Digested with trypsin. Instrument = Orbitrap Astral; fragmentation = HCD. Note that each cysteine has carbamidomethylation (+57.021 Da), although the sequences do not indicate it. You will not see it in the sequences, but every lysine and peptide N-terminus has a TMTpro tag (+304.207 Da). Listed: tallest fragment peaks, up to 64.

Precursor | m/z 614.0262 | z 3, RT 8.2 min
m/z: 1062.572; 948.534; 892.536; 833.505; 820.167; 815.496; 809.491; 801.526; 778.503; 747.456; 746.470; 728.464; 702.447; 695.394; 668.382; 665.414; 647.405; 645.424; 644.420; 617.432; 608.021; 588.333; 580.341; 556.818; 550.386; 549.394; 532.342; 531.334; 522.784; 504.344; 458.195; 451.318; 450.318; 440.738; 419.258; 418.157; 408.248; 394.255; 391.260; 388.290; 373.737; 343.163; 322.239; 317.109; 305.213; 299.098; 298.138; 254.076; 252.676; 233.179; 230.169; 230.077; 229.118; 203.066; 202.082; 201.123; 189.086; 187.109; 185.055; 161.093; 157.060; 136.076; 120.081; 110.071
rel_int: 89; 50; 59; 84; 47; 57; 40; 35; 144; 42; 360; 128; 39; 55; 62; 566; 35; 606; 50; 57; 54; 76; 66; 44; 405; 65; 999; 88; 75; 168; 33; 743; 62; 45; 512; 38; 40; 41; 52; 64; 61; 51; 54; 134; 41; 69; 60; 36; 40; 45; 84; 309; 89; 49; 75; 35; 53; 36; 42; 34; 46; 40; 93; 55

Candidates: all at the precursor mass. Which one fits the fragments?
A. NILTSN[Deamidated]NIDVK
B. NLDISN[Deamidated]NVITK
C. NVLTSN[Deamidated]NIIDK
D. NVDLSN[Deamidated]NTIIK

NILTSN[Deamidated]NIDVK, option A. Matched b and y ions: 12 for A, 3 for B, 2 for C and 2 for D.

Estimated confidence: 0.95
Fragment matches: {"532.342": "b2", "451.318": "y1", "645.424": "b3", "665.414": "y3", "419.258": "b1", "550.386": "y2", "746.470": "b4", "230.077": "internal N[Deamidated]N", "504.344": "a2", "778.503": "y4", "317.109": "internal SN[Deamidated]N", "728.464": "b4-H2O", "229.118": "internal ID", "1062.572": "b7", "833.505": "b5", "202.082": "internal N[Deamidated]N-CO", "299.098": "internal SN[Deamidated]N-H2O", "892.536": "y5", "617.432": "a3", "815.496": "b5-H2O", "608.021": "precursor-H2O 3+", "189.086": "internal TS", "391.260": "a1", "343.163": "internal N[Deamidated]NI", "948.534": "b6", "203.066": "internal SN[Deamidated]", "185.055": "internal SN[Deamidated]-H2O", "305.213": "cleaved tag", "418.157": "internal TSN[Deamidated]N", "647.405": "y3-H2O", "201.123": "internal ID-CO", "161.093": "internal TS-CO"}